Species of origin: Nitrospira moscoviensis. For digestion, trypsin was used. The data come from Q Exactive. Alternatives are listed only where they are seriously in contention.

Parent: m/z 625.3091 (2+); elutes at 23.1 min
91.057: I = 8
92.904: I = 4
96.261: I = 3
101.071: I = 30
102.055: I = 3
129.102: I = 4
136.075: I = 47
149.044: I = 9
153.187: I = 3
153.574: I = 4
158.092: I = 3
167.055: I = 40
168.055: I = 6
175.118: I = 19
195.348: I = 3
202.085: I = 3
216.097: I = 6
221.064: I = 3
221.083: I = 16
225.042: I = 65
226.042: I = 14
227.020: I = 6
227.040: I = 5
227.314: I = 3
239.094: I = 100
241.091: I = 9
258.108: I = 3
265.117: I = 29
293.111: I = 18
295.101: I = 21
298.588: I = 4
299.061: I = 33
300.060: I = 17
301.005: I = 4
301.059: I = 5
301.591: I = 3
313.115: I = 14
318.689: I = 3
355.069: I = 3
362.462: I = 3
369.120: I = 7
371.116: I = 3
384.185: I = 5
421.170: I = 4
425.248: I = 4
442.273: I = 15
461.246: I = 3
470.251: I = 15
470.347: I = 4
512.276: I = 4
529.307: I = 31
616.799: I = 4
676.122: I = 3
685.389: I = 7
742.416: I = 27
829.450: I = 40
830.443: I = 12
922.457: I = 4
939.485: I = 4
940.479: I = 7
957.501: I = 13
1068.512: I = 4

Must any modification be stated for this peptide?
No, nothing to report.

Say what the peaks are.
| m/z | ion |
|---|---|
| 175.118 | y1 +R |
| 442.273 | y4 +PVA |
| 529.307 | y5 +S |
| 685.389 | y7 +GV |
| 742.416 | y8 +G |
| 829.450 | y9 +S |
| 957.501 | y10 +Q |
| 293.111 | b2 +YE |
| 421.170 | b3 +Q |
| 158.092 | y1-NH3 |
| 425.248 | y4-NH3 |
| 512.276 | y5-NH3 |
| 939.485 | y10-H2O |
| 940.479 | y10-NH3 |
| 470.251 | y10-H2O++ |
| 265.117 | a2 |
| 616.799 | prec-NH3++ |
| 101.071 | immonium Q |
| 102.055 | immonium E |
| 136.075 | immonium Y |

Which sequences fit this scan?
1) YEQSGGVSPVAR, 99%

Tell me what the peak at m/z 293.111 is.
The m/z 293.111 peak is b2, meaning the first 2 residues (YE), charge 1+.